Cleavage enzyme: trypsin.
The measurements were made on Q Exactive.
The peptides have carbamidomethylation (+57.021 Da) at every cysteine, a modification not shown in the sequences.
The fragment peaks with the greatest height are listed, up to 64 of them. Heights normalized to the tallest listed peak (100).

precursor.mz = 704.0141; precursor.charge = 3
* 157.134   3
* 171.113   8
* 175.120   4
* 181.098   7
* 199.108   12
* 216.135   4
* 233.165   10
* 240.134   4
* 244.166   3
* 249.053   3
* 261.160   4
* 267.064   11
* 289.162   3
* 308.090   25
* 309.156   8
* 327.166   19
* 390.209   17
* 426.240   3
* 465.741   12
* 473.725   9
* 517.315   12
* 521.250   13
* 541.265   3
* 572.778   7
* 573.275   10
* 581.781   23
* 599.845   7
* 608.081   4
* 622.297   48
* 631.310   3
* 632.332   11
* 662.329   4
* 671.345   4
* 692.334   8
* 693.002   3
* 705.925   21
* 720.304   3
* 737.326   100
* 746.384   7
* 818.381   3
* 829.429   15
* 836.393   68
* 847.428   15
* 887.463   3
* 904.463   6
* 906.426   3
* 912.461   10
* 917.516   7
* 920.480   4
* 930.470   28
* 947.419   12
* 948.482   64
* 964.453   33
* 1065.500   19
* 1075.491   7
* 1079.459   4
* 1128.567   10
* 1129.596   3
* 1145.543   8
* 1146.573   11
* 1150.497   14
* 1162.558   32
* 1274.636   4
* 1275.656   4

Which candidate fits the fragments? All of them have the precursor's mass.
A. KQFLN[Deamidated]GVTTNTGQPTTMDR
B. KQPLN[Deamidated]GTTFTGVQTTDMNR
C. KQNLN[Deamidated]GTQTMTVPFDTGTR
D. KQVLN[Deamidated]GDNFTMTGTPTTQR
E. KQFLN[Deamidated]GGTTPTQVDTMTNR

E, i.e. KQFLN[Deamidated]GGTTPTQVDTMTNR.

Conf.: 0.98
Fragment assignments: 175.120 = y_1; 289.162 = y_2; 390.209 = y_3; 521.250 = y_4; 622.297 = y_5; 737.326 = y_6; 836.393 = y_7; 964.453 = y_8; 1065.500 = y_9; 1162.558 = y_10; 581.781 = y_10^2; 517.315 = b_4; 746.384 = b_7; 847.428 = b_8; 948.482 = b_9; 1146.573 = b_11; 1274.636 = b_12; 720.304 = y_6-NH3; 818.381 = y_7-H2O; 947.419 = y_8-NH3; 473.725 = y_8-H2O^2; 572.778 = y_10-H2O^2; 240.134 = b_2-NH3; 671.345 = b_6-H2O; 829.429 = b_8-H2O; 930.470 = b_9-H2O; 465.741 = b_9-H2O^2; 1128.567 = b_11-H2O; 920.480 = a_9; 171.113 = internal-TP-CO; 181.098 = internal-TP-H2O; 199.108 = internal-TP; 233.165 = internal-FL-CO; 261.160 = internal-FL; 309.156 = internal-PTQ-H2O; 327.166 = internal-PTQ; 541.265 = internal-PTQVD